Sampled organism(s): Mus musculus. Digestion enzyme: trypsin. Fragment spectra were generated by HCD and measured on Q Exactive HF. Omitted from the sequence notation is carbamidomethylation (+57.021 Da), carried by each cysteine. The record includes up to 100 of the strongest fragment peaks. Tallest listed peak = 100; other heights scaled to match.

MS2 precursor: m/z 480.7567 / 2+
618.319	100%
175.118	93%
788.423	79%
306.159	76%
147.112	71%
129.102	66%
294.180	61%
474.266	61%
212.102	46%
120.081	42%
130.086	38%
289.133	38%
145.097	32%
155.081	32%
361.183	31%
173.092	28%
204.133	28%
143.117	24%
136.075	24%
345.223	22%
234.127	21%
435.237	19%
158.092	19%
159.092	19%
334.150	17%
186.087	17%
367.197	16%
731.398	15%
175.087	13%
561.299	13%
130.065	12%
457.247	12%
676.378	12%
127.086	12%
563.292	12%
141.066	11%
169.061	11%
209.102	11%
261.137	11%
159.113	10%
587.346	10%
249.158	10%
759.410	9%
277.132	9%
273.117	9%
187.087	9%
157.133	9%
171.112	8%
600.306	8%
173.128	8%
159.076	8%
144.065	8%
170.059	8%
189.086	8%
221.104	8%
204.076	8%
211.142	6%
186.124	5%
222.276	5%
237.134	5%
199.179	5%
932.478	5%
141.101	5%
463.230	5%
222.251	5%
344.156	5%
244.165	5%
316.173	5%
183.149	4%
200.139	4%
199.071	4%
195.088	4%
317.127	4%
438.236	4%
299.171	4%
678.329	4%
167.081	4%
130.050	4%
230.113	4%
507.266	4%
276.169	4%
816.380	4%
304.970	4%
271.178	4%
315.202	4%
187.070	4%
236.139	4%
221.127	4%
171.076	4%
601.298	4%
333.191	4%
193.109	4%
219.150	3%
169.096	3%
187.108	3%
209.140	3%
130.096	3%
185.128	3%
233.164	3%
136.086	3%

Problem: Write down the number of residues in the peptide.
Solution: Residue count: 10.

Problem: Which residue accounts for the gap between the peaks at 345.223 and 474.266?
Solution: Measured gap 129.043 versus residue mass 129.043: a match to glutamate (E).

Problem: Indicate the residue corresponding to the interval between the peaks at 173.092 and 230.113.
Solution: The gap comes to 57.021. The residue that fits is glycine (G), residue mass 57.021.

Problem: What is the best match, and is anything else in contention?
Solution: ATGLGSEGIR
Confidence: 99%

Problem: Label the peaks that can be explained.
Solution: a(2) 145.097, b(2)-H2O 155.081, y(1)-NH3 158.092, b(2) 173.092, y(1) 175.118, b(3)-H2O 212.102, b(3) 230.113, y(2)-NH3 271.178, y(3) 345.223, y(4) 474.266, y(5) 561.299, y(6)-H2O 600.306, y(6)-NH3 601.298, y(6) 618.319, y(7) 731.398, y(8) 788.423